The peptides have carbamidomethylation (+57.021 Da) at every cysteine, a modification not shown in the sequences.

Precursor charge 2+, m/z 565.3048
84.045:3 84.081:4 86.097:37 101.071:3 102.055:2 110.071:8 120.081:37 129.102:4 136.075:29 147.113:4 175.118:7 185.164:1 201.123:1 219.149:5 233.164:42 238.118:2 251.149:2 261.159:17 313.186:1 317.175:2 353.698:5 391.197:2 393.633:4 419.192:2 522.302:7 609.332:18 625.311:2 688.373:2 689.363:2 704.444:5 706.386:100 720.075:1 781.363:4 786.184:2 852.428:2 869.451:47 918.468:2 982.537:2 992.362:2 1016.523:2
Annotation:
mz,ion
175.118,y1
522.302,y4
609.332,y5
706.386,y6
353.698,y6^2
869.451,y7
982.537,y8
261.159,b2
688.373,y6-H2O
689.363,y6-NH3
852.428,y7-NH3
233.164,a2
419.192,internal YPSA
86.097,immonium L/I
120.081,immonium F
136.075,immonium Y
Proposed sequence: FLYPSAYLR (99%)
Calculated monoisotopic mass: 1128.5968 Da
Mass error: -1.5 ppm
Intensity explained: 84%
Source protein: Uncharacterized protein (G4LUL7)
Protein's organism: Schistosoma mansoni
Observed mass: 1128.595 Da
Residues whose order the peaks leave open: A6-L8

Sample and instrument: Derived from Schistosoma mansoni. enzyme=trypsin. The instrument used was Q Exactive HF.